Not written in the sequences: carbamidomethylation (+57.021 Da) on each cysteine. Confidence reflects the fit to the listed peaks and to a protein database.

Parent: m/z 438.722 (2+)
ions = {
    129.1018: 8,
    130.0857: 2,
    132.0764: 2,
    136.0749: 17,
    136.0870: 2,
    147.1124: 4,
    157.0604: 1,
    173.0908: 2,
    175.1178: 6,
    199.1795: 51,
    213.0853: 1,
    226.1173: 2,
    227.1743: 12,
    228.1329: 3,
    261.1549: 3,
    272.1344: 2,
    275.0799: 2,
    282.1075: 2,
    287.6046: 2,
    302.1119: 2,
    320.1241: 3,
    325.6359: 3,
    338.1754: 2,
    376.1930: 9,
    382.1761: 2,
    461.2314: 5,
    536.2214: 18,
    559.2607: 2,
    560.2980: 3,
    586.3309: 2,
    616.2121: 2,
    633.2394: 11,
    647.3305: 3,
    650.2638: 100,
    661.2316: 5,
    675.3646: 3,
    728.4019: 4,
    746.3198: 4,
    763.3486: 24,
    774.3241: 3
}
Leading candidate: LLNCSNR
Posterior probability: 99%
Modifications: only the fixed ones
Chemical formula: C34H61N13O12S
Calculated mass: 875.4283 Da
Explained intensity: 74%
Bonds covered: 5 of 6
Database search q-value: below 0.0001
Protein: Dicer-related helicase (drh-1, G5EDI8)
Neutral mass: 875.429 Da
Residues the ladder does not order: S5-N6
Peaks accounted for:
m/z 175.1178: y1
m/z 376.1930: y3
m/z 536.2214: y4
m/z 650.2638: y5
m/z 325.6359: y5²⁺
m/z 763.3486: y6
m/z 382.1761: y6²⁺
m/z 227.1743: b2
m/z 272.1344: y2-NH3
m/z 633.2394: y5-NH3
m/z 746.3198: y6-NH3
m/z 199.1795: a2
m/z 228.1329: internal LN
m/z 275.0799: internal NC

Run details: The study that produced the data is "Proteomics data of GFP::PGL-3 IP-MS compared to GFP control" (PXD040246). This one is from Caenorhabditis elegans. The sample: material: embryos; treatment: heat stress (26 °C); extract: GFP-Trap immunoprecipitation. Proteins were subjected to digestion with trypsin. The instrument in this experiment was Orbitrap Exploris 480; ions were fragmented by HCD.